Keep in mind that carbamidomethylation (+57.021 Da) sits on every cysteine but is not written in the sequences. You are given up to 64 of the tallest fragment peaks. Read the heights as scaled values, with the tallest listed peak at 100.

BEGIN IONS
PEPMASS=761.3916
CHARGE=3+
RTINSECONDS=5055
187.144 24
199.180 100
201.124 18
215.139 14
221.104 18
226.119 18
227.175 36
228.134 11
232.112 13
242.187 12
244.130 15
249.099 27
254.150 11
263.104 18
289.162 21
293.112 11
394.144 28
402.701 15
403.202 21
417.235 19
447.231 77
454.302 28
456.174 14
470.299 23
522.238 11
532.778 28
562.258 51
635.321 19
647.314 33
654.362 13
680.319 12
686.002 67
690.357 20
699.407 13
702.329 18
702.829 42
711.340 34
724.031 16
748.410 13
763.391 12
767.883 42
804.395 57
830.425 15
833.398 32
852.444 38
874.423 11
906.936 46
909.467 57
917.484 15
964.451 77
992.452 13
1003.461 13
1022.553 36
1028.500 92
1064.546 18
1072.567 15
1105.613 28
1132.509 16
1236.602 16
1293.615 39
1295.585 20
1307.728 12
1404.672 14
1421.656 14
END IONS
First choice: IIKDFMIQGGDFINKDGTGGR 99%
Mods: none
Calculated mass: 2281.1525 Da
Mass error: +0.2 ppm
Share of listed intensity explained: 69%
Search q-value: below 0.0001
Organism: Nematostella vectensis
Residues the ladder does not order: G10-D11, G17-T18, G19-R21
Fragment ions:
199.180	a2
227.175	b2
228.134	internal IN
242.187	internal IK
244.130	internal KD
263.104	internal DF
289.162	y3
394.144	internal DFM
402.701	y8²⁺
447.231	y5
470.299	b4
522.238	internal KDFM
532.778	y10²⁺
562.258	y6
647.314	y13²⁺
686.002	y19³⁺
690.357	y7
702.329	y14-H2O²⁺
702.829	y14-NH3²⁺
711.340	y14²⁺
748.410	b6
767.883	y15²⁺
804.395	y8
833.398	y16²⁺
852.444	b15-NH3²⁺
906.936	y17²⁺
909.467	b16-H2O²⁺
917.484	y9
964.451	y18²⁺
1028.500	y19²⁺
1064.546	y10
1236.602	y12
1293.615	y13

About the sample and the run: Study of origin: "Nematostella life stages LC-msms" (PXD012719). Origin (species): Nematostella vectensis. The digesting enzyme was trypsin. Fragmentation by HCD; spectra measured on Q Exactive.